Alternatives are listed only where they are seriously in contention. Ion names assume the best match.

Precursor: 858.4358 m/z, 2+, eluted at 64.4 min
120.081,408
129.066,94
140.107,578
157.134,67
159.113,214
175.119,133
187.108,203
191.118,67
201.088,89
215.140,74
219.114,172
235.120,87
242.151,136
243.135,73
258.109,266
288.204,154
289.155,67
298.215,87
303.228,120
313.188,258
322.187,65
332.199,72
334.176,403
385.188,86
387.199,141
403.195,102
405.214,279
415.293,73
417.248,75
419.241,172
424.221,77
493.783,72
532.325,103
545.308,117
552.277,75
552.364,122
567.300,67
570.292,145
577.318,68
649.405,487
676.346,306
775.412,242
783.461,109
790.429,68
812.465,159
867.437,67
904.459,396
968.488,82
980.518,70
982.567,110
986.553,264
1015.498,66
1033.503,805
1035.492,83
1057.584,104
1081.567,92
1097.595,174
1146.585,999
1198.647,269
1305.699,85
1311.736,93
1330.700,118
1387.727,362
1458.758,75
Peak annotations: 175.12 y1; 288.20 y2; 417.25 y3; 545.31 y4; 676.35 y5; 775.41 y6; 904.46 y7; 1033.50 y8; 1146.59 y9; 1330.70 y10; 1387.73 y11; 1458.76 y12; 129.07 b2; 258.11 b3; 570.29 b6; 1015.50 y8-H2O; 552.28 b6-H2O; 313.19 internal-AGK[+56.0262]
Candidate peptides:
* AGEAGK[+56.0262]LEEVMQELR (confidence 0.90)
Mods: propionylation on K6 | Molecular formula: C72H122N20O26S | Monoisotopic mass: 1714.8560 Da | Error: +0.6 ppm | Matched intensity: 41% | Backbone bonds with an ion: 13 of 14 | Measured neutral mass: 1714.857 Da

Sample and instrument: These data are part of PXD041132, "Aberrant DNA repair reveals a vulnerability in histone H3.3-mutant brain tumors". The sample under study is from Homo sapiens. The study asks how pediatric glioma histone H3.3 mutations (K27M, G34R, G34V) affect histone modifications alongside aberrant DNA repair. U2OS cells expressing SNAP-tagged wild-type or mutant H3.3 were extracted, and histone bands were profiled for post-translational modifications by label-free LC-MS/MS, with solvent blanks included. Sample details: strain: U2OS; material: cells (histone gel bands from total extract). Protease used: trypsin. How were the spectra acquired? On Q Exactive HF, using HCD.